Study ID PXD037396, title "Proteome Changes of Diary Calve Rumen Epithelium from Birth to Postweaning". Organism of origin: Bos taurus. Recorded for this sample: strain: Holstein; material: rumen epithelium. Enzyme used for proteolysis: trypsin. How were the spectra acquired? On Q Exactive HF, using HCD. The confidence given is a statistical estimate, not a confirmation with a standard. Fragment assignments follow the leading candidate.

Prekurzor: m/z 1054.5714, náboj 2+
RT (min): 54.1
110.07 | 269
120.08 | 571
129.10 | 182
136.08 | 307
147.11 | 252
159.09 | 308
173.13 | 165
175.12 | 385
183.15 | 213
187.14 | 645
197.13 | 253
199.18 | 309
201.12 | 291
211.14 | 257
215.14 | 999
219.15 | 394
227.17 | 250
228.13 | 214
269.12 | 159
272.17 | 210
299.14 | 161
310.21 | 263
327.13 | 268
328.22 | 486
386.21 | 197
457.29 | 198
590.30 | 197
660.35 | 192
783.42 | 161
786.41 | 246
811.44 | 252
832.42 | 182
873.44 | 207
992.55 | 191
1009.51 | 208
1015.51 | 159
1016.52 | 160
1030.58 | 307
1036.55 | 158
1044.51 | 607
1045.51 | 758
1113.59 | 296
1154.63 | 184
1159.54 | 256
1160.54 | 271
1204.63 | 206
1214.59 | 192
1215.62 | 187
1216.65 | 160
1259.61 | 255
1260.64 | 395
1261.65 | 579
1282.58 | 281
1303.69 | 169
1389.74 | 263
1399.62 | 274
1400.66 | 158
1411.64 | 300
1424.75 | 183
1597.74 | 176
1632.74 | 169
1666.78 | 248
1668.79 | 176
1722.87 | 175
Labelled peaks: imm. H at 110.07, y_1-18 at 129.10, y_1 at 147.11, imm. W at 159.09, a_2 at 173.13, b_2 at 201.12, y_12-18^2+ at 660.35, y_7 at 786.41, y_8 at 873.44, y_13 at 1424.75
Ranked matches: {"SLQELLSTHLLSPWGAEVK": 0.90}
Modifications: none; Monoisotopic mass: 2107.1314 Da; Intensity explained: 13%; Backbone bonds with an ion: 5 of 18; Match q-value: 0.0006; Source protein: Poly [ADP-ribose] polymerase 1 (PARP1, P18493)